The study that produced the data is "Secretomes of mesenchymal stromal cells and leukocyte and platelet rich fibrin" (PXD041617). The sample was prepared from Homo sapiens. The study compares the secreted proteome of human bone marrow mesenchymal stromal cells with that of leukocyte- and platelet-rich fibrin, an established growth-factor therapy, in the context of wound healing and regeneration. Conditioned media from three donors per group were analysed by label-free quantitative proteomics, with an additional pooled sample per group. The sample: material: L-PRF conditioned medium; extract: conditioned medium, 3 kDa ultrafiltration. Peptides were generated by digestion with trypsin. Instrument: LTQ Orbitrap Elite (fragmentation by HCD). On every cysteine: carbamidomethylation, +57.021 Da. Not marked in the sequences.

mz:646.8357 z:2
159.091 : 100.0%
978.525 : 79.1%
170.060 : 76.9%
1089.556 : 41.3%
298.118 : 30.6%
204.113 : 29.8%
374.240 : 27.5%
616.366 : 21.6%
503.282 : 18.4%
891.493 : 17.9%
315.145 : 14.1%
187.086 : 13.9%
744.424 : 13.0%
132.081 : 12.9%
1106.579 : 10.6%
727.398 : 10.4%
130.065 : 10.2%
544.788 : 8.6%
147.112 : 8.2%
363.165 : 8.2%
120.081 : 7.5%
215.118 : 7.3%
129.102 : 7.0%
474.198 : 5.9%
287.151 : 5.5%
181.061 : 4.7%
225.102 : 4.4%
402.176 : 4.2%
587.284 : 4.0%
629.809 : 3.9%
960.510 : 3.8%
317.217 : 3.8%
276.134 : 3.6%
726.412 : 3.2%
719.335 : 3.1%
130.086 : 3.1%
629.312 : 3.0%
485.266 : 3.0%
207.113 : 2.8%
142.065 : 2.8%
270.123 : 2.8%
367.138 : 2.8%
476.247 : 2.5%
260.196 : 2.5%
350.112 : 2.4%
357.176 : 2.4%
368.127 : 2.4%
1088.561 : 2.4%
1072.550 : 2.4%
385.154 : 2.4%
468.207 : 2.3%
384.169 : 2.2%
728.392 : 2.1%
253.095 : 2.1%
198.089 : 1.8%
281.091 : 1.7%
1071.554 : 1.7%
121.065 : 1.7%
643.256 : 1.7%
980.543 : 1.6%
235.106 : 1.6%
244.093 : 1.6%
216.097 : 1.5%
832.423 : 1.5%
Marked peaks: 159.091 W immonium, 978.525 y(9)+, 1089.556 y(10)-NH3+, 298.118 b(2)-NH3+, 374.240 y(4)+, 616.366 y(6)+, 503.282 y(5)+, 891.493 y(8)+, 315.145 b(2)+, 744.424 y(7)+, 1106.579 y(10)+, 727.398 y(7)-NH3+, 544.788 y(10)-H2O++, 147.112 y(1)+, 363.165 internal QSF, 120.081 F immonium, 129.102 y(1)-H2O+, 287.151 a(2)+, 402.176 b(3)+, 960.510 y(9)-H2O+, 317.217 y(3)+, 276.134 internal FQ, 726.412 y(7)-H2O+, 130.086 y(1)-NH3+, 485.266 y(5)-H2O+, 207.113 internal SF-CO, 476.247 internal SFQL, 260.196 y(2)+, 357.176 internal LEGG, 1088.561 y(10)-H2O+, 385.154 b(3)-NH3+, 384.169 b(3)-H2O+, 198.089 internal QS-H2O, 235.106 internal SF, 244.093 internal EGG, 216.097 internal QS
Peptide candidates:
1. WQSFQLEGGLK 99%
Modifications: none | Molecular formula: C60H89N15O17 | Share of listed intensity explained: 69% | Cleavages seen: 10 of 10 | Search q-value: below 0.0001 | Protein match: Alpha-2-macroglobulin (A2M, P01023) | Position in protein: 178-188 | Organism: Homo sapiens | Precursor neutral mass: 1291.657 Da